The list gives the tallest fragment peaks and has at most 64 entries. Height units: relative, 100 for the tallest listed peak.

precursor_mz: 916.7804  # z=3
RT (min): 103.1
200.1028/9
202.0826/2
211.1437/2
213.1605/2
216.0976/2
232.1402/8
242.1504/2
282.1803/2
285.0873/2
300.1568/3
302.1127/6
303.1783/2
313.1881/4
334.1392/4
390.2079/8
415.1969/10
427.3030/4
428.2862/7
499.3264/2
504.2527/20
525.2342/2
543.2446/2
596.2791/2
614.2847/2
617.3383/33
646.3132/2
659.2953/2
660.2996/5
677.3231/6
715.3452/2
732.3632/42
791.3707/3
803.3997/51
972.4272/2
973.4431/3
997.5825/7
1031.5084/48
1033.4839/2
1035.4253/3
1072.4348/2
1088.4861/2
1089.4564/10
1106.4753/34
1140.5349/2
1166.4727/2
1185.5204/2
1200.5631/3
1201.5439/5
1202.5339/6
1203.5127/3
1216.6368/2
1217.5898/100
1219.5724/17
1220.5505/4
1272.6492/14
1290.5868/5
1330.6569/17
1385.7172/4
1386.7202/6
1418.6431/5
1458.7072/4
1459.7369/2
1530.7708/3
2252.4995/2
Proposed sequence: FSQSNLNEDALAQIWDLADINSAGR
Confidence in the match: 0.99
Alternative assignments: none found
Modified residues: none; Monoisotopic mass: 2747.3151 Da; Error: +1.6 ppm; Protein match: EDE1 protein (SMACR_08160, A0A8S8ZCT8); Peptide ends: one end was not made by the enzyme; Stretches of unproven order: F1-L6, E8-D9, D16-L17, G24-R25
Peaks accounted for:
200.1028	internal-AQ
202.0826	internal-SN
216.0976	internal-SQ
232.1402	y(2)
242.1504	internal-QI
300.1568	internal-DAL
302.1127	internal-WD
303.1783	y(3)
313.1881	internal-LAQ
390.2079	y(4)
415.1969	internal-IWD
504.2527	y(5)
617.3383	y(6)
660.2996	b(6)-NH3
677.3231	b(6)
715.3452	y(7)-NH3
732.3632	y(7)
791.3707	b(7)
803.3997	y(8)
1031.5084	y(10)
1035.4253	b(9)
1088.4861	b(10)-H2O
1089.4564	b(10)-NH3
1106.4753	b(10)
1200.5631	y(11)-NH3
1201.5439	b(11)-H2O
1202.5339	b(11)-NH3
1217.5898	y(11)
1219.5724	b(11)
1290.5868	b(12)
1330.6569	y(12)
1418.6431	b(13)
1458.7072	y(13)

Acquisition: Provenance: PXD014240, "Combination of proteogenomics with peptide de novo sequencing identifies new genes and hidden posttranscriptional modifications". Sample source (organism): Sordaria macrospora. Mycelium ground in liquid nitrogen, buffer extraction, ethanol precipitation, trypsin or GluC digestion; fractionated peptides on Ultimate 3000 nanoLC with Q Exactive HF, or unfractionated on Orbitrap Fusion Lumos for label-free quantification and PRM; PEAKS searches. Recorded for this sample: strain: R19027 (wild type); genotype: wild type; genome: PRJNA391581; material: mycelium; time: 7 days; medium: BMM liquid medium; method: trypsin digestion, pH 8. Protein digestion was performed with trypsin.